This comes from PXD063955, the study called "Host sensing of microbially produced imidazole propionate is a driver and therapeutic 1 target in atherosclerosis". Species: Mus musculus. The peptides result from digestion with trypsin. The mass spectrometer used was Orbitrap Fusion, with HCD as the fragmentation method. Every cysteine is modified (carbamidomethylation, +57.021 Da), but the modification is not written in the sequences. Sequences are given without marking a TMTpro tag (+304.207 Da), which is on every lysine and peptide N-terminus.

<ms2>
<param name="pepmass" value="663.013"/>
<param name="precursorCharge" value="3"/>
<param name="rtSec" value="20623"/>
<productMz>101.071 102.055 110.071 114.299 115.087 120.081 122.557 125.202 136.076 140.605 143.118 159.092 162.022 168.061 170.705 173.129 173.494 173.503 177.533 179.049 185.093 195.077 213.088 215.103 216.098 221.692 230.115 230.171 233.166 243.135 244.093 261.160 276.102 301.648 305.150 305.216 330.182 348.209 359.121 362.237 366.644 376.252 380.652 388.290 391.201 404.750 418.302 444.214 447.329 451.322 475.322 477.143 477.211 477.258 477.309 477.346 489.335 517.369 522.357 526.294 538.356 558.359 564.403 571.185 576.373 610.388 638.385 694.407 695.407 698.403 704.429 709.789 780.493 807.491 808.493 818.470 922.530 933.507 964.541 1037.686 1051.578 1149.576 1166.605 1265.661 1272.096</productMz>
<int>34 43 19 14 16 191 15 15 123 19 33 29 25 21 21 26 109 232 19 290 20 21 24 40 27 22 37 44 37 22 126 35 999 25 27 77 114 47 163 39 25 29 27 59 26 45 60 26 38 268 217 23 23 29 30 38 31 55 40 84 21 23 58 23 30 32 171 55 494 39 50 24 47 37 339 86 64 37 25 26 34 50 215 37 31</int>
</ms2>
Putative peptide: GLYGINEDVFLSVPC
ID confidence: very high, 99%
Mods: only the fixed ones; Elemental formula: C84[13C]7H140N18[15N]2O27S; Matched intensity: 60%; Source protein: L-lactate dehydrogenase A chain (Ldha, P06151); Protein's organism: Mus musculus; Cleavage: one end was not made by the enzyme
Assigned peaks: {"102.055": "imm. E", "120.081": "imm. F", "136.076": "imm. Y", "179.049": "y1", "215.103": "int. DV", "216.098": "int. NE-CO", "233.166": "int. FL-CO", "244.093": "int. NE", "261.160": "int. FL", "276.102": "y2", "305.216": "whole tag", "359.121": "int. NED", "362.237": "b1", "447.329": "a2", "475.322": "b2", "610.388": "a3", "638.385": "b3", "695.407": "b4", "780.493": "a5", "808.493": "b5", "922.530": "b6", "1051.578": "b7", "1149.576": "b8-NH3", "1166.605": "b8"}